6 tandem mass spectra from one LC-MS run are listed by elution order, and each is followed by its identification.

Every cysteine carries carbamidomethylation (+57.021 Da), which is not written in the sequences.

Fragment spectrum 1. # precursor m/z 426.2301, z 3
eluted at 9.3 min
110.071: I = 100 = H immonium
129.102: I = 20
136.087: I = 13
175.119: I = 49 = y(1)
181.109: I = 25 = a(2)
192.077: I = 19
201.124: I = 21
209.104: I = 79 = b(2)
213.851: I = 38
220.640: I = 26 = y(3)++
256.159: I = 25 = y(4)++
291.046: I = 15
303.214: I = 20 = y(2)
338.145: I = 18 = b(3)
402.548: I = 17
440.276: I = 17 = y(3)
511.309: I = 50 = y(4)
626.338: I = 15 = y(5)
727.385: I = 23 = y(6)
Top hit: AHEVLTDAHKR
Confidence in the match: confident

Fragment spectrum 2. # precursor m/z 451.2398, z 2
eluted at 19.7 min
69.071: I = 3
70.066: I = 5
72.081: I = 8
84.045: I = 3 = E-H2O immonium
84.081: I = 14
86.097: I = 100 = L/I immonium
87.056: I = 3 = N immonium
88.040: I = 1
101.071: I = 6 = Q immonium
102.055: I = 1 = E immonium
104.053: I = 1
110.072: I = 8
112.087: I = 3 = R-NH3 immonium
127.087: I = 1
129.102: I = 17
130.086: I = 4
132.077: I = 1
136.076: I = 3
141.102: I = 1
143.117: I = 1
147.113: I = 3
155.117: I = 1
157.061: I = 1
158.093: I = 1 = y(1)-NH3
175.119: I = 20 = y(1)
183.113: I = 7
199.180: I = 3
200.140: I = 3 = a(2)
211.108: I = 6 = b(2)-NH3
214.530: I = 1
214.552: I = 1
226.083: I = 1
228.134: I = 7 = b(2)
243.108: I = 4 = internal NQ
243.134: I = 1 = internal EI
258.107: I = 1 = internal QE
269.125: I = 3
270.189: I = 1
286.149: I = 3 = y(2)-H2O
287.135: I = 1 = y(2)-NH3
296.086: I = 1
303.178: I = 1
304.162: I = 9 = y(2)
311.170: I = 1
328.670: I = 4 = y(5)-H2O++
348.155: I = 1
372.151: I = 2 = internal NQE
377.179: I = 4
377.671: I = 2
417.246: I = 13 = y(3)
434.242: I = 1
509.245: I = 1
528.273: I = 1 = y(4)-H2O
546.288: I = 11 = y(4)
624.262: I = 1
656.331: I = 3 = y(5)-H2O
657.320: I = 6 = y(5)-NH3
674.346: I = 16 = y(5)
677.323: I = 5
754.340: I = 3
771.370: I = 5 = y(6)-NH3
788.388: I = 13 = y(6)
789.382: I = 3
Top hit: INQEIER
Confidence in the match: confident

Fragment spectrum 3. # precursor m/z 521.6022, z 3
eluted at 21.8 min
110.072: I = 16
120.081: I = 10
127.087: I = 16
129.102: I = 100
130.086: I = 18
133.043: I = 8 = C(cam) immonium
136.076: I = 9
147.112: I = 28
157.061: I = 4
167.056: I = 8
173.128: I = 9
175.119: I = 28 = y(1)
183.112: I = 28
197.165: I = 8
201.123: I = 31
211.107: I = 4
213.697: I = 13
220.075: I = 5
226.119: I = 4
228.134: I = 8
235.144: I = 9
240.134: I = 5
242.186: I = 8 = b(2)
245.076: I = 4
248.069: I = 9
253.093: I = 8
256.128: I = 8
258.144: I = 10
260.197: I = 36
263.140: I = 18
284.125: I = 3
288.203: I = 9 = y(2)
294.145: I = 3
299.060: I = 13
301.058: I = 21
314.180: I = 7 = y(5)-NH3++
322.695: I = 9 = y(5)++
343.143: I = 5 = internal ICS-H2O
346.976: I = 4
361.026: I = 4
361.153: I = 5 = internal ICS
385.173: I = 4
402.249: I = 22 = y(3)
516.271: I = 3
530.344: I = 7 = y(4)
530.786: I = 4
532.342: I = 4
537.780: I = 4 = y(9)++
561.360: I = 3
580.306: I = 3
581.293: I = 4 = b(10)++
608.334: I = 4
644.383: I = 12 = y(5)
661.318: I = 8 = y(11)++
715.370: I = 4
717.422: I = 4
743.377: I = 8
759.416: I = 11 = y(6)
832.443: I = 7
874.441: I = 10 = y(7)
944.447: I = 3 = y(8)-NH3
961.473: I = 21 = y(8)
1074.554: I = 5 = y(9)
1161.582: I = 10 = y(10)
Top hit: KICSLSDDNKNLR
Confidence in the match: confident

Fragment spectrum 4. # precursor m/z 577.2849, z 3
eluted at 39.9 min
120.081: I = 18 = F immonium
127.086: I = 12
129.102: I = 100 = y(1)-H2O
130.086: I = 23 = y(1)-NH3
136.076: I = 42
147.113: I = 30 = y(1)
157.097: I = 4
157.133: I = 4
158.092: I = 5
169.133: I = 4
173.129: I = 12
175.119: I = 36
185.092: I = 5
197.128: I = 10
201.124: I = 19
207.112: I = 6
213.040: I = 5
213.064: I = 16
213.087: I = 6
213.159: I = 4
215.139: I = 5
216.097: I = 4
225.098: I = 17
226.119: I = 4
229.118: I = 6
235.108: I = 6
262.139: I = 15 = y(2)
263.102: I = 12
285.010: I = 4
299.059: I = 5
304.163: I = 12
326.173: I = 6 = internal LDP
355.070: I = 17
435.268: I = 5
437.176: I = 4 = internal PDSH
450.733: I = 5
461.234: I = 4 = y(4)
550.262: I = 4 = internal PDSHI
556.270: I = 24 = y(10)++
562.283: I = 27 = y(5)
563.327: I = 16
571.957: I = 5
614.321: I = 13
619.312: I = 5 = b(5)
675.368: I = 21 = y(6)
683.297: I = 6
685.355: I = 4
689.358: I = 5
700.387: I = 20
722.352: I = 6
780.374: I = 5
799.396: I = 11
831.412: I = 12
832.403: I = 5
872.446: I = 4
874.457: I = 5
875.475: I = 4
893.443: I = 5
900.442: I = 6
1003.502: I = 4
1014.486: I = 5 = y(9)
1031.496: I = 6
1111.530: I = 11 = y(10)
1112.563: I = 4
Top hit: KFDLDPDSHITAQDK
Confidence in the match: confident

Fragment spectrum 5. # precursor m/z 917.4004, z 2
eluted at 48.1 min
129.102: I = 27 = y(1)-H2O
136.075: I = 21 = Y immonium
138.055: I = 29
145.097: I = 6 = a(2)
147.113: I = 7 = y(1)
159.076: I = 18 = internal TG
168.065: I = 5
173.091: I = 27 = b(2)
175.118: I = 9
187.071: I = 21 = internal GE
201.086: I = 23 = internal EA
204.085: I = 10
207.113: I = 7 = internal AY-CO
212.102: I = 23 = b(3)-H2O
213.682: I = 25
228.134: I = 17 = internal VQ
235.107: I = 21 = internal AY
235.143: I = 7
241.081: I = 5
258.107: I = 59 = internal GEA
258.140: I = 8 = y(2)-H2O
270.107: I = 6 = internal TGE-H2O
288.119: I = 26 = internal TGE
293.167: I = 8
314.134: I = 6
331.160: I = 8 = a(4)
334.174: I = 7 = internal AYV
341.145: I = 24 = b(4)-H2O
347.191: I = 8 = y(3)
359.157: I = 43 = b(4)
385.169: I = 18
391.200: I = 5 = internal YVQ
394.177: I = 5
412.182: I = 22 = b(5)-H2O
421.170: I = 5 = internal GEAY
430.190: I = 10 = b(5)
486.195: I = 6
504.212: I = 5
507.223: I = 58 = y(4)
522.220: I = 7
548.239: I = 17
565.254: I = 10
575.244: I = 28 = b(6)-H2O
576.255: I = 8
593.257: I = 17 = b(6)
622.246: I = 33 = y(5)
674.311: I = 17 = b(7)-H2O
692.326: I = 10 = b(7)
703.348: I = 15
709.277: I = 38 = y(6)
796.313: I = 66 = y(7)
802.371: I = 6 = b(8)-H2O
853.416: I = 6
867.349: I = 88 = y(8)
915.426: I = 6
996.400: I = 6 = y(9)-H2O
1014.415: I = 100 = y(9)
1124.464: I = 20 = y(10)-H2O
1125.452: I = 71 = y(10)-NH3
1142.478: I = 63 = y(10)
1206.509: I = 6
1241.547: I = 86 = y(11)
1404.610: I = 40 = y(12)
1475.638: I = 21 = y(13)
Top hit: ATGEAYVQFASSDCAEK
Confidence in the match: confident

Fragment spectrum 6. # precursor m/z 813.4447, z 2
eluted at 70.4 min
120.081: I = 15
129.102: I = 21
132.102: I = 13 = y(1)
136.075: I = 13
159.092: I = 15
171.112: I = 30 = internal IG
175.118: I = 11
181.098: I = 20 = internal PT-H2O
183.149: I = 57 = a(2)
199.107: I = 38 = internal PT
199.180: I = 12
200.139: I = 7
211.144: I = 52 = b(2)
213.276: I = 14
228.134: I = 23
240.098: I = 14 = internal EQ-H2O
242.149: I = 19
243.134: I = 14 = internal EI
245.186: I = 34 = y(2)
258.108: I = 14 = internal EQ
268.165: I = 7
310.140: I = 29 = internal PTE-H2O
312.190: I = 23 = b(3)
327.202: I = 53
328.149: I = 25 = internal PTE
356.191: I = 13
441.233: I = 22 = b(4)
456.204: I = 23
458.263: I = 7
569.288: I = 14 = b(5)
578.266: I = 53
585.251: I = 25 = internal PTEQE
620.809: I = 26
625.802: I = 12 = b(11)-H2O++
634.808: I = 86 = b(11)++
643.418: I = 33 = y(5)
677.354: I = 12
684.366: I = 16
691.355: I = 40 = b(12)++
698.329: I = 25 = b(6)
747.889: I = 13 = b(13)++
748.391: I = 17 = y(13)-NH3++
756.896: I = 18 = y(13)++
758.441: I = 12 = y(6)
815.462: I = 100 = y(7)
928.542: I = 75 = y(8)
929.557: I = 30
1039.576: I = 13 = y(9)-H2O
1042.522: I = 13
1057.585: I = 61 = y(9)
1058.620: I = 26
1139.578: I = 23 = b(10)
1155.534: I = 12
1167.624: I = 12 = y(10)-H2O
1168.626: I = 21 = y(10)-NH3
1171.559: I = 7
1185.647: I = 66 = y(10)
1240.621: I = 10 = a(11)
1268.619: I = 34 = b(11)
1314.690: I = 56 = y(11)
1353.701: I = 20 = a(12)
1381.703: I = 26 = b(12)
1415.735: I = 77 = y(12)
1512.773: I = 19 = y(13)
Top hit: LPTEQEIGDREIII
Confidence in the match: confident

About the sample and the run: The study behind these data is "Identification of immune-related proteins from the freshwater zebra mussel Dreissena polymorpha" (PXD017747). Taxon: Dreissena polymorpha. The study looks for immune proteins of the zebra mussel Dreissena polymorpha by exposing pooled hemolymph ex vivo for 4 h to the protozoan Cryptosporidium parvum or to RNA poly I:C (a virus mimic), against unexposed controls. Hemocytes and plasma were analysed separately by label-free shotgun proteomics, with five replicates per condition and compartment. Proteolysis was carried out with trypsin. What were the spectra measured on? Q Exactive HF.